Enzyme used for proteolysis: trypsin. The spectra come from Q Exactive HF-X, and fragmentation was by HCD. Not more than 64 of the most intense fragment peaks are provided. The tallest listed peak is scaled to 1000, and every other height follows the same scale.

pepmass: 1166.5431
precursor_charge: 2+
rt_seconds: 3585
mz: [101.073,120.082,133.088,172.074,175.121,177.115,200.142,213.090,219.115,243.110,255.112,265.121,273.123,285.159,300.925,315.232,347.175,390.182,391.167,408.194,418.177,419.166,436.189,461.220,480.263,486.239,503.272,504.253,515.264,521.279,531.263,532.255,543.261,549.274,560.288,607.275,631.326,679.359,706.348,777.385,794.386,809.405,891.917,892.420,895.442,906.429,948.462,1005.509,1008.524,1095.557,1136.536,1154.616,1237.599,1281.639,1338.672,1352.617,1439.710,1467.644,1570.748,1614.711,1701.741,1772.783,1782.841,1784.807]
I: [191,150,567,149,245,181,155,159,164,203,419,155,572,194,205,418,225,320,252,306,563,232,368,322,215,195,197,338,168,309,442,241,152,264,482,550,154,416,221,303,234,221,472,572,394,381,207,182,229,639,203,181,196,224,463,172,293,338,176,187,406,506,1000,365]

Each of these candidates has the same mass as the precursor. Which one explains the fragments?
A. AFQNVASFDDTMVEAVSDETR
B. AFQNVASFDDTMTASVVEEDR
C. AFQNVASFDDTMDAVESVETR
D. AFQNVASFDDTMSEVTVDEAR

Choice A (AFQNVASFDDTMVEAVSDETR).

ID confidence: very high, 99%
Marked peaks: immonium Q at 101.07; immonium F at 120.08; y(1)+ at 175.12; b(2)+ at 219.12; NVA internal at 285.16; b(3)+ at 347.18; FQN internal at 390.18; b(4)+ at 461.22; b(5)-NH3+ at 543.26; b(5)+ at 560.29; y(5)+ at 607.28; b(6)+ at 631.33; y(6)+ at 706.35; y(7)+ at 777.39; y(8)+ at 906.43; y(10)+ at 1136.54; y(12)+ at 1352.62; y(13)+ at 1467.64; y(14)+ at 1614.71; y(15)+ at 1701.74; y(16)+ at 1772.78